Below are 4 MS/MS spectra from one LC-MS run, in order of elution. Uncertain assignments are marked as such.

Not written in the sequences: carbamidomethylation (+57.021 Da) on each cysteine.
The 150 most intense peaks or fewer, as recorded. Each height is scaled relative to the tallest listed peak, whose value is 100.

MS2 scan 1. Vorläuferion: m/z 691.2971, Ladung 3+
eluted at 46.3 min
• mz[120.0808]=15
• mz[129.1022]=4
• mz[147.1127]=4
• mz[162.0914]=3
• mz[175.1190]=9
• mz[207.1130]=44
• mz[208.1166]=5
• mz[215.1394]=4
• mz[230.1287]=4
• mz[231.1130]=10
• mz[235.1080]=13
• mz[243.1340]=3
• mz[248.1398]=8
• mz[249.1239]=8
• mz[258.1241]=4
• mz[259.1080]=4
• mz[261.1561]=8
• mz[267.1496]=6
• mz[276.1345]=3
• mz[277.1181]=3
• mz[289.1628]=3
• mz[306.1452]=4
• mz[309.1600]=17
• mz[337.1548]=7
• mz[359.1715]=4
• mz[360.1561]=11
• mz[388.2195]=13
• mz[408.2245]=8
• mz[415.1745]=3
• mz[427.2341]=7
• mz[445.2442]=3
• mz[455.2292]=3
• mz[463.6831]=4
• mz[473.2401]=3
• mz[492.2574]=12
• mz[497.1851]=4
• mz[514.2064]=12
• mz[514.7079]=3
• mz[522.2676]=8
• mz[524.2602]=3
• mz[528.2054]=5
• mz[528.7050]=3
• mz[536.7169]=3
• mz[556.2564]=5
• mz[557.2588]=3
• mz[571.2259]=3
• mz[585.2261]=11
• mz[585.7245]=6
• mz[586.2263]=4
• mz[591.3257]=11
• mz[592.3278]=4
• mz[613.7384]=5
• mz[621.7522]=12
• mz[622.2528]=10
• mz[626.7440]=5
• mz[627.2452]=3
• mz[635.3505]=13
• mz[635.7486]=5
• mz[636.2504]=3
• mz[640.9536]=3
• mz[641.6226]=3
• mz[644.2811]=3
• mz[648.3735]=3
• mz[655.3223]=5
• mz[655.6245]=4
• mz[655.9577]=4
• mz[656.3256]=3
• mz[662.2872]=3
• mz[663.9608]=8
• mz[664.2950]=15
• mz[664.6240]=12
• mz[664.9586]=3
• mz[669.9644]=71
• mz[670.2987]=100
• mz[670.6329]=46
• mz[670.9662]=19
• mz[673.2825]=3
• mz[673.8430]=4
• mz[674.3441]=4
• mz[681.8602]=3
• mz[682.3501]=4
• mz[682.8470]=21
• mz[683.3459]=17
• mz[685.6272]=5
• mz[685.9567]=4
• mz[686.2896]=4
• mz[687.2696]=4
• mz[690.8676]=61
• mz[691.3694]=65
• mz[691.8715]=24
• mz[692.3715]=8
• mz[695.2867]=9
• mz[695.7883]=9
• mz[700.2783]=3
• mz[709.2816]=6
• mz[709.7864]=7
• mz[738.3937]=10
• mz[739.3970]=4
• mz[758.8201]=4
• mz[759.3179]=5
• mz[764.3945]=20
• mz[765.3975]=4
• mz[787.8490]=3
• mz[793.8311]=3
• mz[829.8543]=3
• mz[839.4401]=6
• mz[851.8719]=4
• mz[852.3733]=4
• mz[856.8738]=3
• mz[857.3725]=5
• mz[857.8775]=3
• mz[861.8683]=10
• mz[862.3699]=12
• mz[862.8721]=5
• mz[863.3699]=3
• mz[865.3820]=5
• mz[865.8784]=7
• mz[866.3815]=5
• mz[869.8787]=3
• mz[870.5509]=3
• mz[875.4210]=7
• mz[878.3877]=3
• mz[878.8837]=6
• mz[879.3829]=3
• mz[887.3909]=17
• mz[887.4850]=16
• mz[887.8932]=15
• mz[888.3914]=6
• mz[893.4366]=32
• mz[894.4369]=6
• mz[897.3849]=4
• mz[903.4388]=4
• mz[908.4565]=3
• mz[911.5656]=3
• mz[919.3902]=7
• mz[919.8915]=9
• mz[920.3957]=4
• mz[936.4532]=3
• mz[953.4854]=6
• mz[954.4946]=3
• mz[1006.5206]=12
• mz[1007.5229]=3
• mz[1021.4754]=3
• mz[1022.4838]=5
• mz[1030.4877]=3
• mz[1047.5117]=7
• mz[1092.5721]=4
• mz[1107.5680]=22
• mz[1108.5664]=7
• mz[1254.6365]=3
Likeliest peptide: SFAEELPNENTFVSFM[Oxidation]R, carrying a calcium ion in place of two protons (+37.947 Da) at an undetermined site
ID confidence: low
Marked peaks:
mz,ion
175.1190,y1+
556.2564,y4+
655.3223,y5+
903.4388,y7+
919.3902,y15++
662.2872,y16+++
235.1080,b2+
306.1452,b3+
492.2574,y4-CH4SO+
591.3257,y5-CH4SO+
738.3937,y6-CH4SO+
839.4401,y7-CH4SO+
953.4854,y8-CH4SO+
887.3909,y15-CH4SO++
207.1130,a2+
669.9644,p-CH4SO+++
685.6272,p-NH3+++
120.0808,imm(F)
208.1166,a2+ M+1
557.2588,y4+ M+1
592.3278,y5-CH4SO+ M+1
656.3256,y5+ M+1
670.2987,p-CH4SO+++ M+1
670.6329,p-CH4SO+++ M+2
670.9662,p-CH4SO+++ M+3
685.9567,p-NH3+++ M+1
686.2896,p-NH3+++ M+2
739.3970,y6-CH4SO+ M+1
887.8932,y15-CH4SO++ M+1
888.3914,y15-CH4SO++ M+2
919.8915,y15++ M+1
920.3957,y15++ M+2
954.4946,y8-CH4SO+ M+1

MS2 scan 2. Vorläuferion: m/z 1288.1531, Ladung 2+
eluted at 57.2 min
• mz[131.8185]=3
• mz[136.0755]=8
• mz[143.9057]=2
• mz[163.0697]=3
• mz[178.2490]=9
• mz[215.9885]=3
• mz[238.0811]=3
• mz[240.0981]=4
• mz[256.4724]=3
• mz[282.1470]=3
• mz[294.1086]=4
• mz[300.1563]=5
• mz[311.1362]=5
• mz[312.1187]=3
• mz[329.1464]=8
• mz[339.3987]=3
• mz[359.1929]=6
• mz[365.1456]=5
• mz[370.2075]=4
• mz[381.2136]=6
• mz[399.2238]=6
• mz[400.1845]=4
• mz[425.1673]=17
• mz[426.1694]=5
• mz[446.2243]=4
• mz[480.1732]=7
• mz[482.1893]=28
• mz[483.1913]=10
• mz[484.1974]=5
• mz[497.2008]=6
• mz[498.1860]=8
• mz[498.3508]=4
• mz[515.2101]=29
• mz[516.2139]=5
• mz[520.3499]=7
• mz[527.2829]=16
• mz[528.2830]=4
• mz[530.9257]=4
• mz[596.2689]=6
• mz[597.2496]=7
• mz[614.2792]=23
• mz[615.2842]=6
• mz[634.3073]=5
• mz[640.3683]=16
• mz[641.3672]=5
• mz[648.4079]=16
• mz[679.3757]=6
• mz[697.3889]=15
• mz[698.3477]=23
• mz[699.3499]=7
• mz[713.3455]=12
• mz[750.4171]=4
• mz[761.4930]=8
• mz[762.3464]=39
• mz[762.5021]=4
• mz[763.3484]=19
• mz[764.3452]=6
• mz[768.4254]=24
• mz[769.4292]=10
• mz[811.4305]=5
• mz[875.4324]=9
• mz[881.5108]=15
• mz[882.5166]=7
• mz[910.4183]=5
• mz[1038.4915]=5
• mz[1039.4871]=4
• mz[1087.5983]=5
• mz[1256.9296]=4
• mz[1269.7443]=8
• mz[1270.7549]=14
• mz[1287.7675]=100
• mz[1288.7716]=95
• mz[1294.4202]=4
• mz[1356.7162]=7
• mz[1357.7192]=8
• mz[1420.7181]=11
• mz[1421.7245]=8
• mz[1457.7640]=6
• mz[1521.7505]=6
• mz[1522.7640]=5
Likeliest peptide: [Acetyl]-QSAADVVLDITPTAIYLPQM[Oxidation]GGEK
ID confidence: low
Marked peaks:
mz,ion
762.3464,y7+
875.4324,y8+
1038.4915,y9+
1420.7181,y13+
1521.7505,y14+
329.1464,b3+
400.1845,b4+
515.2101,b5+
614.2792,b6+
713.3455,b7+
698.3477,y7-CH4SO+
811.4305,y8-CH4SO+
1356.7162,y13-CH4SO+
1457.7640,y14-CH4SO+
240.0981,b2-H2O+
311.1362,b3-H2O+
312.1187,b3-NH3+
497.2008,b5-H2O+
498.1860,b5-NH3+
596.2689,b6-H2O+
597.2496,b6-NH3+
282.1470,int TPT-H2O
300.1563,int TPT
136.0755,imm(Y)
516.2139,b5+ M+1
615.2842,b6+ M+1
699.3499,y7-CH4SO+ M+1
763.3484,y7+ M+1
764.3452,y7+ M+2
1039.4871,y9+ M+1
1357.7192,y13-CH4SO+ M+1
1421.7245,y13+ M+1
1522.7640,y14+ M+1

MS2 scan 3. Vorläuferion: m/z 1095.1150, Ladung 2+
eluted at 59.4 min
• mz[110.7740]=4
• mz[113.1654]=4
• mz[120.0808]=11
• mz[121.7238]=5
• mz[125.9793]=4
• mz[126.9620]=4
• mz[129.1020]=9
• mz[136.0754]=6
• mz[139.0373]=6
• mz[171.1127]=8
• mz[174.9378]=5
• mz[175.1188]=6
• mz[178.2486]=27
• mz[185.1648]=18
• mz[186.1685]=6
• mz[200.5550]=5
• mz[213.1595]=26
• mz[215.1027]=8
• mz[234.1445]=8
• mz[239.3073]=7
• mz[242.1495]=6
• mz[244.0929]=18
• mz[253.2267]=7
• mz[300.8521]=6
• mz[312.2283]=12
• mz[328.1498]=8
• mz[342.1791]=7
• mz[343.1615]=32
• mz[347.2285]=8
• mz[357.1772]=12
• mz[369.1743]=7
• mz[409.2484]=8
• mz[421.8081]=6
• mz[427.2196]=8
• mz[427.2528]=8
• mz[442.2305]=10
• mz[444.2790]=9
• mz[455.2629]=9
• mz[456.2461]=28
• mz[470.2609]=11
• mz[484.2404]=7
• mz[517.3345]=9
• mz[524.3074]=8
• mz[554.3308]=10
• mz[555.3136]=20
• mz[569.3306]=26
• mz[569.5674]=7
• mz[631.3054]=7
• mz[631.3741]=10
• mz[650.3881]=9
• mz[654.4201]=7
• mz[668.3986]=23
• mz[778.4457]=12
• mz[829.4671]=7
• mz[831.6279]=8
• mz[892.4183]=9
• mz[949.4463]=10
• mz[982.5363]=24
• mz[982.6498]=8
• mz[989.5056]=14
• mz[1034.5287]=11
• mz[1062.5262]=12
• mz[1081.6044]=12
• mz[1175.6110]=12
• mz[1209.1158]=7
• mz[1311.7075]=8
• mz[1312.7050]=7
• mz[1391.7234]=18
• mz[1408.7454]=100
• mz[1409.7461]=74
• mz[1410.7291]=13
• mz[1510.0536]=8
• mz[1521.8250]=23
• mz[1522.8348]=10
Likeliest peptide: VIVN[Deamidated]QIIPTEVGFFNGIISK
ID confidence: fairly high
Marked peaks:
mz,ion
234.1445,y2+
347.2285,y3+
517.3345,y5+
631.3741,y6+
778.4457,y7+
982.5363,y9+
1081.6044,y10+
1408.7454,y13+
1521.8250,y14+
213.1595,b2+
312.2283,b3+
427.2528,b4+
555.3136,b5+
668.3986,b6+
129.1020,y1-H2O+
1391.7234,y13-NH3+
409.2484,b4-H2O+
650.3881,b6-H2O+
185.1648,a2+
171.1127,int GI
215.1027,int VN[Deamidated]
242.1495,int QI
244.0929,int N[Deamidated]Q
328.1498,int PTE
343.1615,int VN[Deamidated]Q
357.1772,int N[Deamidated]QI
427.2196,int PTEV
456.2461,int IVN[Deamidated]Q
470.2609,int N[Deamidated]QII
484.2404,int PTEVG
631.3054,int PTEVGF
120.0808,imm(F)
186.1685,a2+ M+1
1409.7461,y13+ M+1
1522.8348,y14+ M+1

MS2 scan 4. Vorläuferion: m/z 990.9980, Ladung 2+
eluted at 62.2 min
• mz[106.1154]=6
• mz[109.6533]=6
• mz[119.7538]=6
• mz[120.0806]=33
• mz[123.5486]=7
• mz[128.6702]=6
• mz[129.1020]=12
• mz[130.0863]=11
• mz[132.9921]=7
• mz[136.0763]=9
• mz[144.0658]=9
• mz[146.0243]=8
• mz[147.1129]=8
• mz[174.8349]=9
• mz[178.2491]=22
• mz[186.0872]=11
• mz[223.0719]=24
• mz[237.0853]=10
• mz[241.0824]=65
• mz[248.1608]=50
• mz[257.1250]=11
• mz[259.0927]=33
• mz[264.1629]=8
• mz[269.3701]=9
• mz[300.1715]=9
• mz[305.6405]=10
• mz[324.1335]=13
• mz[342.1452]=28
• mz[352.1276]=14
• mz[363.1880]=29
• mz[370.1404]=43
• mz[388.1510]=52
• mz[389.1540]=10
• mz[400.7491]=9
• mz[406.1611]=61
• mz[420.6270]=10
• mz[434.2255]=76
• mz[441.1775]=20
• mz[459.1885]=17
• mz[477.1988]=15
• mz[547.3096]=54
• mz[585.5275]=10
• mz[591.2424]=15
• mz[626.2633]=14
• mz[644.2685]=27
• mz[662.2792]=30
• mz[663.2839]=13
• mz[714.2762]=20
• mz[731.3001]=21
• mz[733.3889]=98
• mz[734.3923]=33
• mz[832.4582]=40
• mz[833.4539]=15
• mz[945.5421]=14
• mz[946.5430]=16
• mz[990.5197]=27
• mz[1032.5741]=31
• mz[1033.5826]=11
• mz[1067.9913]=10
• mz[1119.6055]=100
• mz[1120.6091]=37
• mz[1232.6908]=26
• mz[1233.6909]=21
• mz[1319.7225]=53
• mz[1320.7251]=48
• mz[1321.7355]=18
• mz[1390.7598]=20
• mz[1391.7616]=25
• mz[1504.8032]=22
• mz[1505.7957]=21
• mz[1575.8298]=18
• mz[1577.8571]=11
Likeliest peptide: [Acetyl]-ESFANASLSSLVWLADTK
ID confidence: fairly high
Marked peaks:
mz,ion
147.1129,y1+
248.1608,y2+
363.1880,y3+
434.2255,y4+
547.3096,y5+
733.3889,y6+
832.4582,y7+
945.5421,y8+
1032.5741,y9+
1119.6055,y10+
1232.6908,y11+
1319.7225,y12+
1390.7598,y13+
1504.8032,y14+
1575.8298,y15+
259.0927,b2+
406.1611,b3+
477.1988,b4+
591.2424,b5+
662.2792,b6+
129.1020,y1-H2O+
130.0863,y1-NH3+
241.0824,b2-H2O+
388.1510,b3-H2O+
459.1885,b4-H2O+
644.2685,b6-H2O+
731.3001,b7-H2O+
144.0658,a1+
186.0872,int AN
257.1250,int ANA
300.1715,int WL
120.0806,imm(F)
389.1540,b3-H2O+ M+1
663.2839,b6+ M+1
734.3923,y6+ M+1
833.4539,y7+ M+1
946.5430,y8+ M+1
1033.5826,y9+ M+1
1120.6091,y10+ M+1
1233.6909,y11+ M+1
1320.7251,y12+ M+1
1321.7355,y12+ M+2
1391.7616,y13+ M+1
1505.7957,y14+ M+1

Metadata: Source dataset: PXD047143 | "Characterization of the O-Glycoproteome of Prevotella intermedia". Sample organism: Prevotella intermedia ATCC 25611 = DSM 20706. Experimental condition: strain: ATCC 25611. Protease used: trypsin. Instrument = Orbitrap Fusion Lumos.